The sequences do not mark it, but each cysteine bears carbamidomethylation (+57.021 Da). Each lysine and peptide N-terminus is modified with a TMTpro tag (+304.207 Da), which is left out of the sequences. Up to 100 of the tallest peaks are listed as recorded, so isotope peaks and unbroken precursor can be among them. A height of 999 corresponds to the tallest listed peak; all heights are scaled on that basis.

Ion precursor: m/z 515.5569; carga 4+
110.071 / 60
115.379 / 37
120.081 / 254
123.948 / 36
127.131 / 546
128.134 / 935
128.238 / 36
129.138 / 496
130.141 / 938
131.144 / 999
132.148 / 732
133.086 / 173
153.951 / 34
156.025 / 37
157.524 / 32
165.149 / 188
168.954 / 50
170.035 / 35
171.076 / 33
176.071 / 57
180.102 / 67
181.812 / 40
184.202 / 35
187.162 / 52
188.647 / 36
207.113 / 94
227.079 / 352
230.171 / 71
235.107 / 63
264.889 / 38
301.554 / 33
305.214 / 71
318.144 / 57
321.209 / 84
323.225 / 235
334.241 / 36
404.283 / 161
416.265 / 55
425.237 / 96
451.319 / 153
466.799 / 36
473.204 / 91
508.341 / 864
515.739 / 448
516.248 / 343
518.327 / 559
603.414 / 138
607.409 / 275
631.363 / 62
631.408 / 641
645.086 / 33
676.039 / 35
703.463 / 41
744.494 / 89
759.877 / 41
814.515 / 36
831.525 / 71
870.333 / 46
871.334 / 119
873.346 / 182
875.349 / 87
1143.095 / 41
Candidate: VNLLSFTGSTQVGK, near certain
Modified residues: only the fixed ones | Precursor error: +0.7 ppm | Backbone bonds with an ion: 8 of 13 | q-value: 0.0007 | Organism: Rattus norvegicus | Neutral mass: 2058.198 Da | Order taken from the database: F6-Q11
Peak assignments: y1 (451.319), y2 (508.341), y3 (607.409), b1 (404.283), b2 (518.327), b3 (631.408), b4 (744.494), b5 (831.525), a3 (603.414), SF-CO internal (207.113), SF internal (235.107), immonium F (120.081), tag ion (305.214), tag reporter (127.131), tag reporter (128.134), tag reporter (129.138), tag reporter (130.141), tag reporter (131.144), tag reporter (132.148)

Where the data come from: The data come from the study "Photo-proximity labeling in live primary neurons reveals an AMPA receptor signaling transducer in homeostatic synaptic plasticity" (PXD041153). Origin (species): Rattus norvegicus. Sample details: material: primary neurons. Enzyme used for proteolysis: trypsin. Spectrometer: Orbitrap Exploris 480. Charge deconvolution was applied to those fragments whose charge was readable.